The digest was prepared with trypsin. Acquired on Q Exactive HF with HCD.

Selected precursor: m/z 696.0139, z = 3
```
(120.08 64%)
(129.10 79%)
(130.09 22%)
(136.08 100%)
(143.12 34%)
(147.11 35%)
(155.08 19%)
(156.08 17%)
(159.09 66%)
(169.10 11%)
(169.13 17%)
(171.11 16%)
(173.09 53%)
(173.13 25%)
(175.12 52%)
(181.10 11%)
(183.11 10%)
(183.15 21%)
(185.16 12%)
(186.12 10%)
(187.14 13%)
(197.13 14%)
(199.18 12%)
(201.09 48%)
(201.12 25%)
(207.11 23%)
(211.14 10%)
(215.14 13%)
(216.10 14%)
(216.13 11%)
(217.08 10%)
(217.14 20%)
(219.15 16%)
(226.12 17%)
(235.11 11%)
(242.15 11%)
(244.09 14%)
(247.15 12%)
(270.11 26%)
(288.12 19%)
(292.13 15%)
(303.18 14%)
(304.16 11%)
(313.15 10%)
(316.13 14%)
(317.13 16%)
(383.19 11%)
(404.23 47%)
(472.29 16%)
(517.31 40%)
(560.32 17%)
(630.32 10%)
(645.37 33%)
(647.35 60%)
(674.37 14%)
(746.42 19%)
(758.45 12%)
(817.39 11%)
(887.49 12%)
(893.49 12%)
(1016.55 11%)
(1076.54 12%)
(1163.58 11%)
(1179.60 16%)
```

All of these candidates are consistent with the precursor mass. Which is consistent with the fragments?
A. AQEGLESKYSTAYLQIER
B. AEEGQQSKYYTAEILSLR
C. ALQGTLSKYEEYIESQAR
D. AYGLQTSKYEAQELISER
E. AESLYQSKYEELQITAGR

Best fit: E

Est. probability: 90%
Annotated peaks:
mz,ion
136.08,Imm-Y
173.09,a(2)
175.12,y(1)
201.09,b(2)
404.23,y(4)
517.31,y(5)
645.37,y(6)
270.11,b(3)-H2O
288.12,b(3)
1179.60,y(10)
303.18,y(3)
887.49,y(8)
758.45,y(7)
383.19,b(4)-H2O